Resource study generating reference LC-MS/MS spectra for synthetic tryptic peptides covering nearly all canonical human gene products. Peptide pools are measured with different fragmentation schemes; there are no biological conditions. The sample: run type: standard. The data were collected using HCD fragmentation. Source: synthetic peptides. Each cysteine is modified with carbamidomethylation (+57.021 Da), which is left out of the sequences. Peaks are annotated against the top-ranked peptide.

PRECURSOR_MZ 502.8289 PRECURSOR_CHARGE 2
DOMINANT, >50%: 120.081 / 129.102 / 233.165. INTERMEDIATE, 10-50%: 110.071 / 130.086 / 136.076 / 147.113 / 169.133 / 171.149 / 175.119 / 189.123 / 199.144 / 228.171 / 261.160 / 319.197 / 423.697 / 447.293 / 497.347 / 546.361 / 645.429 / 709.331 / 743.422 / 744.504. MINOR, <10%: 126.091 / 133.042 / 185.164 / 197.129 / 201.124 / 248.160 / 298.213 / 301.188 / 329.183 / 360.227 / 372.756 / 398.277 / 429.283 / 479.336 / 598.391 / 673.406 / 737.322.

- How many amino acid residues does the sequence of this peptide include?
  It contains 9 residues.

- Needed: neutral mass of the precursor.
  1003.643 Da = 2 × (m/z − 1.00728).

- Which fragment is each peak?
  F immonium	120.081
y1-18	129.102
y1-17	130.086
y1	147.113
int VV-28	171.149
int VV	199.144
int VK	228.171
a2	233.165
y2	248.160
b2	261.160
int VVV	298.213
y3-18	301.188
y3	319.197
b3	360.227
y7^2	372.756
int VVKA	398.277
y4-18	429.283
y4	447.293
y5	546.361
y6	645.429
y7	744.504

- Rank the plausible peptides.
  FIVVVKATK (99%)

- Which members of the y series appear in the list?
  y1, y2, y3, y4, y5, y6 and y7.

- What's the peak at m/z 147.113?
  At m/z 147.113: y1, corresponding to the last residue (K), charge 1+.

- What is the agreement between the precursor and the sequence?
  Expected m/z 502.8288; deviation +0.2 ppm.